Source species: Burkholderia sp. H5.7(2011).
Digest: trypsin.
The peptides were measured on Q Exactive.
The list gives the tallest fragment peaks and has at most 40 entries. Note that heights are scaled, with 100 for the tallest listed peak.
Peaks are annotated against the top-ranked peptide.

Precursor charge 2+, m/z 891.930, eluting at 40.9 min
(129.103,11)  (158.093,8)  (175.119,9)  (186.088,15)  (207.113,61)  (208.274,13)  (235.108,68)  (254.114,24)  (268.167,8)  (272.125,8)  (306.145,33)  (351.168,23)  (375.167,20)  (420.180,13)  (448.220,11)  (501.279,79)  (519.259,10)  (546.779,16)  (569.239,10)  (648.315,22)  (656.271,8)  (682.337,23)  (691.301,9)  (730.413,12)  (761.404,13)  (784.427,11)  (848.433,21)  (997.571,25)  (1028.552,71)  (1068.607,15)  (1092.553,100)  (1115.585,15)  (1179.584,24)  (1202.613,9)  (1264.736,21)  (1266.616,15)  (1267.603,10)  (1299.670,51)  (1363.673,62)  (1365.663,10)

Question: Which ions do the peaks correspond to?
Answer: 175.119: y1 +R, 501.279: y5, 648.315: y6 +M[Oxidation], 761.404: y7 +L, 848.433: y8 +S, 1092.553: y10 +PF, 546.779: y10^2, 1179.584: y11 +S, 1266.616: y12 +S, 1363.673: y13 +P, 682.337: y13^2, 235.108: b2 +SF, 306.145: b3 +A, 691.301: b7, 158.093: y1-17, 784.427: y8-64, 1028.552: y10-64, 1115.585: y11-64, 1202.613: y12-64, 1299.670: y13-64, 207.113: a2, 186.088: AN internal, 254.114: PSS-18 internal, 272.125: PSS internal

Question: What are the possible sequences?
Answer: SFANPSSPFSLM[Oxidation]PGATR (99%)

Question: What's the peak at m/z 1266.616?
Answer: Identity of m/z 1266.616: y12 - the last 12 residues (SSPFSLMPGATR), charge 1+.

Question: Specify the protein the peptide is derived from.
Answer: Polyhydroxyalkanoate depolymerase (C5615_14045, A0A2S8IU38, Burkholderia cepacia), residues 26 to 42 (not unique: other genes encoding it, 1).

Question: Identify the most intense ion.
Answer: m/z 1092.553 is identified as y10, representing the last 10 residues (PFSLMPGATR), charge 1+.

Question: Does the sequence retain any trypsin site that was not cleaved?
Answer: No missed sites.